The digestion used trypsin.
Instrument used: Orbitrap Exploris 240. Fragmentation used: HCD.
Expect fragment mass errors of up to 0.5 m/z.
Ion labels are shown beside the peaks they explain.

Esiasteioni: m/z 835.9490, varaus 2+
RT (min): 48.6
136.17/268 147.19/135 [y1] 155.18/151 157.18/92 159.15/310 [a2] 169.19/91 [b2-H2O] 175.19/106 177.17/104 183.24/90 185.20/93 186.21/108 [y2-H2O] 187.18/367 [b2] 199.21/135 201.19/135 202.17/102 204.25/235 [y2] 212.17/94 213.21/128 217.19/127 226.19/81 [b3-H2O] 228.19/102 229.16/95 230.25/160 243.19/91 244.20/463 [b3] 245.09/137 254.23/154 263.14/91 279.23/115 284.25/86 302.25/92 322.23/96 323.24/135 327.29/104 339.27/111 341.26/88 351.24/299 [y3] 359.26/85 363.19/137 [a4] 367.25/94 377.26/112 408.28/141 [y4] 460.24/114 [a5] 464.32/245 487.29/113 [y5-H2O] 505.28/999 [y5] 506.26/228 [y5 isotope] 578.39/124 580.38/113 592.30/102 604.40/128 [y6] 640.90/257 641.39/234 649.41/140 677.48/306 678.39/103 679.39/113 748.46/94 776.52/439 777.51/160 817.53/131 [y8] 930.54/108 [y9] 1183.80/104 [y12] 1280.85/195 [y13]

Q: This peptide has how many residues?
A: The peptide is 17 residues long.

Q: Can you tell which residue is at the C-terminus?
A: Lysine [K].

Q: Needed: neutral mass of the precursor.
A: Neutral mass: 1669.883 Da; formula: (m/z − 1.00728) × 2.

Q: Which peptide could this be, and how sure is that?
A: DAGFPPGVINVVPGFGK
Confidence: 99%

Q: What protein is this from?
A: Aldehyde dehydrogenase, mitochondrial (550687, A0A7M7R7A7), residues 221 to 237.

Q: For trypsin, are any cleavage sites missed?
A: None present.

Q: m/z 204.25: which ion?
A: The peak at m/z 204.25 is y2: the last 2 residues (GK), charge 1+.